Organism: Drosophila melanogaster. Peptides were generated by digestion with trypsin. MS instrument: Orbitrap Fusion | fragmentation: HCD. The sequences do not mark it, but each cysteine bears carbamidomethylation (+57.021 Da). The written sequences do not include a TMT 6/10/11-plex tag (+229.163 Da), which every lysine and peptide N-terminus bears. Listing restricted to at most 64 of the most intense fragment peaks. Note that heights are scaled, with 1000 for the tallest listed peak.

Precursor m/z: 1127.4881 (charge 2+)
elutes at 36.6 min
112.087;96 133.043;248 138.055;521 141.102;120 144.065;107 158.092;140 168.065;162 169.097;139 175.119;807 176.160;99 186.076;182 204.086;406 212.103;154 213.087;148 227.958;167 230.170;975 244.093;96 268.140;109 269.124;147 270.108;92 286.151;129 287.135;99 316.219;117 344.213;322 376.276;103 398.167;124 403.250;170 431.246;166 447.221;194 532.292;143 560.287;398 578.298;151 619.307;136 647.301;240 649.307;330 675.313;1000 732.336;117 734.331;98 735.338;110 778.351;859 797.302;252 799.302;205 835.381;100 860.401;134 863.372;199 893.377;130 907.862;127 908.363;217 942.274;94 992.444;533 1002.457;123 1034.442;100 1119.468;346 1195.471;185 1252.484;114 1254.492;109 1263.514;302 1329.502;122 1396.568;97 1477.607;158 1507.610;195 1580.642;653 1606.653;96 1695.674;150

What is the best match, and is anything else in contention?
NSENGQCQDVDECSVQR
Posterior probability: 0.99
Lower-ranked matches: none close

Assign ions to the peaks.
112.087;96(imm. R-17) 133.043;248(imm. C(cam)) 138.055;521(unknown) 141.102;120(unknown) 144.065;107(unknown) 158.092;140(y_1-17) 168.065;162(unknown) 169.097;139(unknown) 175.119;807(y_1) 176.160;99(unknown) 186.076;182(unknown) 204.086;406(unknown) 212.103;154(unknown) 213.087;148(unknown) 227.958;167(unknown) 230.170;975(whole tag) 244.093;96(unknown) 268.140;109(unknown) 269.124;147(unknown) 270.108;92(unknown) 286.151;129(y_2-17) 287.135;99(unknown) 316.219;117(a_1) 344.213;322(b_1) 376.276;103(unknown) 398.167;124(unknown) 403.250;170(a_2) 431.246;166(b_2) 447.221;194(unknown) 532.292;143(a_3) 560.287;398(b_3) 578.298;151(unknown) 619.307;136(unknown) 647.301;240(unknown) 649.307;330(y_5) 675.313;1000(unknown) 732.336;117(unknown) 734.331;98(unknown) 735.338;110(unknown) 778.351;859(y_6) 797.302;252(unknown) 799.302;205(unknown) 835.381;100(unknown) 860.401;134(unknown) 863.372;199(unknown) 893.377;130(y_7) 907.862;127(unknown) 908.363;217(unknown) 942.274;94(unknown) 992.444;533(y_8) 1002.457;123(unknown) 1034.442;100(unknown) 1119.468;346(unknown) 1195.471;185(unknown) 1252.484;114(unknown) 1254.492;109(unknown) 1263.514;302(unknown) 1329.502;122(unknown) 1396.568;97(unknown) 1477.607;158(unknown) 1507.610;195(unknown) 1580.642;653(y_13) 1606.653;96(unknown) 1695.674;150(unknown)

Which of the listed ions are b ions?
b1, b2 and b3.